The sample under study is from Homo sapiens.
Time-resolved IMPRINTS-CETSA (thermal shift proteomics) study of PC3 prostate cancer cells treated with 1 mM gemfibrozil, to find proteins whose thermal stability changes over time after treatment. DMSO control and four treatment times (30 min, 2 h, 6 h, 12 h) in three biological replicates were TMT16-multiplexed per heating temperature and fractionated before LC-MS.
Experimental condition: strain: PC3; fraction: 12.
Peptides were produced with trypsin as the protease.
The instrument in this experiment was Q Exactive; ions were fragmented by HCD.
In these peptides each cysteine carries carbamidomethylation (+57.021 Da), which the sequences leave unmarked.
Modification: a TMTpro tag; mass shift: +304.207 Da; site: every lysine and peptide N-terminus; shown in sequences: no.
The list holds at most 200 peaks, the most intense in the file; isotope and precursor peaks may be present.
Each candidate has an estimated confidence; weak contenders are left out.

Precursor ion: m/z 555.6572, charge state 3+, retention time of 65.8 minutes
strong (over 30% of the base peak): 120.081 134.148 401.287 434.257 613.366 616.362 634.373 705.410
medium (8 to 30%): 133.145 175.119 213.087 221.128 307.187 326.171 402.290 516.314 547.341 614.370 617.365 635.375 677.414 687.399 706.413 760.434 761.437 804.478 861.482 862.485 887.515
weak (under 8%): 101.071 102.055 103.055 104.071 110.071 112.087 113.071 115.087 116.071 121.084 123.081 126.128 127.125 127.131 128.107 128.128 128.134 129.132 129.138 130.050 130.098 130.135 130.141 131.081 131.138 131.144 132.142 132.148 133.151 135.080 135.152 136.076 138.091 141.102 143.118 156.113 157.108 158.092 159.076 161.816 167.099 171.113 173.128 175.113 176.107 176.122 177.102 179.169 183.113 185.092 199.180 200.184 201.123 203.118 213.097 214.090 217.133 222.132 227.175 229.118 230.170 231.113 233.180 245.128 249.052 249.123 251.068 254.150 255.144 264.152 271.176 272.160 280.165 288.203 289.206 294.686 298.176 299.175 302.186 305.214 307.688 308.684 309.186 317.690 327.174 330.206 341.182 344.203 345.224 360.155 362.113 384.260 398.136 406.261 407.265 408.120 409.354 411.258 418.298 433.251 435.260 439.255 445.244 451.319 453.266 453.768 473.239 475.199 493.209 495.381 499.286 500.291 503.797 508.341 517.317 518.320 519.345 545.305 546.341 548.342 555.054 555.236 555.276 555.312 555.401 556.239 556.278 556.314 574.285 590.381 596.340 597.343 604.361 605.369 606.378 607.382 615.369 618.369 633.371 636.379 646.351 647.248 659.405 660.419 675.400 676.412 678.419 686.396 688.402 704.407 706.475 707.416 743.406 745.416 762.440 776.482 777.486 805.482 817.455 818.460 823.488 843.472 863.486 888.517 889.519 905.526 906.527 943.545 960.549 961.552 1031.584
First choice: ELSAVTFPDIIR
ID confidence: 0.99
Bonds covered: 11 of 11; Protein match: Signal transducer and activator of transcription 1-alpha/beta (STAT1, P42224); Organism: Homo sapiens; Observed mass: 1663.950 Da
Interpreted peaks: 102.06 (E immonium); 112.09 (R-NH3 immonium); 120.08 (F immonium); 121.08 (F immonium isotope); 126.13 (tag reporter); 127.13 (tag reporter); 127.13 (tag reporter); 128.13 (tag reporter); 128.13 (tag reporter); 129.13 (tag reporter); 129.14 (tag reporter); 130.14 (tag reporter); 130.14 (tag reporter); 131.08 (internal SA-CO); 131.14 (tag reporter); 131.14 (tag reporter); 132.14 (tag reporter); 132.15 (tag reporter); 133.15 (tag reporter); 133.15 (tag reporter); 134.15 (tag reporter); 135.15 (tag reporter); 143.12 (internal AV-CO); 157.11 (y1-H2O); 158.09 (y1-NH3); 159.08 (internal SA); 171.11 (internal AV); 173.13 (internal LS-CO); 175.12 (y1); 176.12 (y1 isotope); 183.11 (internal LS-H2O); 185.09 (internal PD-CO); 199.18 (internal II-CO); 200.18 (internal II-CO isotope); 201.12 (internal LS); 213.09 (internal PD); 214.09 (internal PD isotope); 217.13 (internal FP-CO); 221.13 (internal TF-CO); 222.13 (internal TF-CO isotope); 227.18 (internal II); 229.12 (internal DI); 231.11 (internal TF-H2O); 245.13 (internal FP); 249.12 (internal TF); 254.15 (internal LSA-H2O); 271.18 (y2-NH3); 272.16 (internal LSA); 288.20 (y2); 289.21 (y2 isotope); 305.21 (tag ion); 307.19 (y5++); 307.69 (y5++ isotope); 326.17 (internal PDI); 327.17 (internal PDI isotope); 360.16 (internal FPD); 384.26 (y3-NH3); 401.29 (y3); 402.29 (y3 isotope); 406.26 (a1); 407.27 (a1 isotope); 434.26 (b1); 435.26 (b1 isotope); 439.26 (internal PDII); 445.24 (internal VTFP); 473.24 (internal FPDI); 499.29 (y4-NH3); 500.29 (y4-NH3 isotope); 516.31 (y4); 517.32 (y4 isotope); 518.32 (y4 2nd isotope); 519.35 (a2); 547.34 (b2); 548.34 (b2 isotope); 596.34 (y5-NH3); 597.34 (y5-NH3 isotope); 606.38 (a3); 607.38 (a3 isotope); 613.37 (y5); 614.37 (y5 isotope); 615.37 (y5 2nd isotope); 634.37 (b3); 635.38 (b3 isotope); 636.38 (b3 2nd isotope); 677.41 (a4); 678.42 (a4 isotope); 687.40 (b4-H2O); 688.40 (b4-H2O isotope); 705.41 (b4); 706.41 (b4 isotope); 707.42 (b4 2nd isotope); 743.41 (y6-NH3); 760.43 (y6); 761.44 (y6 isotope); 762.44 (y6 2nd isotope); 776.48 (a5); 777.49 (a5 isotope); 804.48 (b5); 805.48 (b5 isotope); 843.47 (y7-H2O); 861.48 (y7); 862.49 (y7 isotope); 863.49 (y7 2nd isotope); 887.52 (b6-H2O); 888.52 (b6-H2O isotope); 889.52 (b6-H2O 2nd isotope); 905.53 (b6); 906.53 (b6 isotope); 960.55 (y8); 961.55 (y8 isotope); 1031.58 (y9)